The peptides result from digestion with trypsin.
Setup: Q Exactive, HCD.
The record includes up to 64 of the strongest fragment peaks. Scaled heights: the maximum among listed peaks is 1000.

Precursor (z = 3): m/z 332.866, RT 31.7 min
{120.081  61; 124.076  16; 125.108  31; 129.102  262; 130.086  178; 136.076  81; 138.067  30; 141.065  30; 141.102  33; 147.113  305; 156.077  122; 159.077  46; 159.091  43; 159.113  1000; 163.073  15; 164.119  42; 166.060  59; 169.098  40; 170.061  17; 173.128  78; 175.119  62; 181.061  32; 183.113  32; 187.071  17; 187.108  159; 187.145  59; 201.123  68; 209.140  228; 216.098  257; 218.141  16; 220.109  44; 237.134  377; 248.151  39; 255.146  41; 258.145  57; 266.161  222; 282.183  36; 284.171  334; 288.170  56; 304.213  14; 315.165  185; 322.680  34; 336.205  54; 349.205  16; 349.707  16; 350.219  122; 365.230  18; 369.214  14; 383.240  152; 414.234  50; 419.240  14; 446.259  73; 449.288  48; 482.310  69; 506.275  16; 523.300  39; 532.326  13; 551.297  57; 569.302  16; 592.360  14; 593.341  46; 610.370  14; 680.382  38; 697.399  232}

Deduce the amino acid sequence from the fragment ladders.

The precursor's neutral mass is 995.576 Da, given m/z 332.866 and charge 3+.

From the C-terminus, the y series, with water plus one proton (19.018) as its origin:
y1 147.113: +128.095 = K
y2 284.171: +137.058 = H
y3 383.240: +99.069 = V
y4 482.310: +99.070 = V
y5 610.370: +128.060 = Q
y6 697.399: +87.029 = S
Final y -> MH+: 299.18 = a stretch that the mass alone does not identify

Together the steps give [299.18 Da]SQVVHK, with each open stretch written as its mass.

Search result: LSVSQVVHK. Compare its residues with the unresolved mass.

LSV weighs 299.185, for the gap of 299.18.
Whole peptide: calculated 995.576 Da, measured 995.576.

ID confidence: 0.99
Peak labels: 284.171 = y2+; 147.113 = y1+; 129.102 = y1-H2O+; 697.399 = y6+; 266.161 = y2-H2O+; 315.165 = int. VSQ; 130.086 = y1-NH3+; 383.240 = y3+; 173.128 = a2+; 482.310 = y4+; 201.123 = b2+; 336.205 = int. VVH; 414.234 = int. VSQV; 593.341 = y5-NH3+; 282.183 = b3-H2O+; 183.113 = b2-H2O+; 365.230 = y3-H2O+; 349.205 = y6++; 369.214 = b4-H2O+; 610.370 = y5+